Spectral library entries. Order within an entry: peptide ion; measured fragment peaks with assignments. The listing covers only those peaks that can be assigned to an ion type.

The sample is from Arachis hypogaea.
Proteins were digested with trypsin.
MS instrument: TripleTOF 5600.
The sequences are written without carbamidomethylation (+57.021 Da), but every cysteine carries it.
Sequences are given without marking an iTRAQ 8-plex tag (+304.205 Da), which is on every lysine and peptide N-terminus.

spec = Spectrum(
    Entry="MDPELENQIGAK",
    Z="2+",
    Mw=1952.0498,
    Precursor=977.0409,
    peakList={305.208: (71, "tag ion"), 436.247: (186, "b1"), 451.310: (113, "y1"), 522.359: (45, "y2"), 551.278: (999, "b2"), 579.367: (168, "y3"), 692.447: (42, "y4"), 711.327: (38, "int(PELENQ)"), 777.381: (80, "b4"), 890.442: (45, "b5"), 934.569: (63, "y6"), 968.031: (38, "prec-H2O 2+"), 968.515: (67, "prec-NH3 2+"), 1063.584: (44, "y7"), 1133.563: (52, "b7"), 1402.795: (306, "y10")}
)
Probability correct: 0.99

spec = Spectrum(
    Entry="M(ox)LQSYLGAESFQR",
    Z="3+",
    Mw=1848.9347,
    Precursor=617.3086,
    peakList={136.077: (999, "imm(Y)"), 175.121: (261, "y1"), 286.156: (229, "y2-NH3"), 452.247: (811, "b1"), 565.332: (355, "b2"), 693.395: (259, "b3"), 762.408: (546, "b4-H2O"), 780.424: (257, "b4"), 794.367: (752, "y7")}
)
Probability correct: 0.99

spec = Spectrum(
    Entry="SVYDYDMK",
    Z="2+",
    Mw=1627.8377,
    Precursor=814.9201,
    peakList={392.248: (554, "b1"), 451.318: (628, "y1"), 463.318: (337, "a2"), 582.359: (748, "y2"), 769.402: (999, "b4"), 860.439: (633, "y4"), 975.467: (292, "y5"), 1047.498: (371, "b6"), 1138.542: (304, "y6"), 1178.531: (369, "b7")}
)
Probability correct: 0.99